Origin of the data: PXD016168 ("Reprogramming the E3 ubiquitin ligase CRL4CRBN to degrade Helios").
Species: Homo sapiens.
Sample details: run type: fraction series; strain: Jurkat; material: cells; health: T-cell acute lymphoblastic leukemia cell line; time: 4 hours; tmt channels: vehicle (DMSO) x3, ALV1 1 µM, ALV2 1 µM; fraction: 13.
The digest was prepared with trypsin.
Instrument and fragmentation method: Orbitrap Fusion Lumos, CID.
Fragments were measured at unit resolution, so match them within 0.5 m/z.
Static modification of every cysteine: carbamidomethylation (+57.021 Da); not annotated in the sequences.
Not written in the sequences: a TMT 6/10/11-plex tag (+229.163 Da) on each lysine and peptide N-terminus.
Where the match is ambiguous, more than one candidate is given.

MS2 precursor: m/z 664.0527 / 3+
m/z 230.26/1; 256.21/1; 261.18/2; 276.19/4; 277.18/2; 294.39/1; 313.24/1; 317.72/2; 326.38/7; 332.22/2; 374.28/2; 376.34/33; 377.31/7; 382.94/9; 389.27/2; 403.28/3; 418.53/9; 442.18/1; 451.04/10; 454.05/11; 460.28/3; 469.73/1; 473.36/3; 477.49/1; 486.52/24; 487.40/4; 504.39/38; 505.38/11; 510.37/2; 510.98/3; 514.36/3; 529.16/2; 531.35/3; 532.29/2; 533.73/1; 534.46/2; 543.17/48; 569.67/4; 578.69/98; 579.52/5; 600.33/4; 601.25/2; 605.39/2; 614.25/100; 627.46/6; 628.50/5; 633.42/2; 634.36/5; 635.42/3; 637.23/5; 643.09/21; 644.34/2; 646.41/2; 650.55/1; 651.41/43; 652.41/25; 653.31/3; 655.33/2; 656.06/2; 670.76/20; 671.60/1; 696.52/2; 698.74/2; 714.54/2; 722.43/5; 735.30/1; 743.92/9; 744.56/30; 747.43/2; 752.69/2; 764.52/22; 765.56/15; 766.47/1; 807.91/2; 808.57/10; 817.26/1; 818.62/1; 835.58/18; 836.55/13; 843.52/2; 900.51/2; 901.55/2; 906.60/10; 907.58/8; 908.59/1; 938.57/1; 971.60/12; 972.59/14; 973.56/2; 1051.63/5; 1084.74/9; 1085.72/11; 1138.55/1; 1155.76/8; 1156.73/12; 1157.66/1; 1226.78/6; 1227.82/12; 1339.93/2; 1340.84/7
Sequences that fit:
* VGQLSEGAIAAIM[+15.9949]QK [very high]
Mods: oxidation on M13
Cleavages seen: 10 of 14
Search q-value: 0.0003
Source protein: Replication protein A 70 kDa DNA-binding subunit (RPA1, P27694)
Position in protein: 2-16
Species: Homo sapiens
Measured neutral mass: 1989.136 Da
Peak annotations:
m/z 376.34: y1
m/z 504.39: y2
m/z 651.41: y3
m/z 326.38: y3^2
m/z 764.52: y4
m/z 382.94: y4^2
m/z 835.58: y5
m/z 418.53: y5^2
m/z 906.60: y6
m/z 454.05: y6^2
m/z 510.37: y7^2
m/z 514.36: b3
m/z 627.46: b4
m/z 900.51: b7
m/z 451.04: b7^2
m/z 971.60: b8
m/z 486.52: b8^2
m/z 1084.74: b9
m/z 543.17: b9^2
m/z 1155.76: b10
m/z 578.69: b10^2
m/z 1226.78: b11
m/z 614.25: b11^2
m/z 1339.93: b12
m/z 670.76: b12^2
m/z 743.92: b13^2
m/z 807.91: b14^2
m/z 634.36: y3-17
m/z 747.43: y4-17
m/z 377.31: y1 13C
m/z 505.38: y2 13C
m/z 635.42: y3-17 13C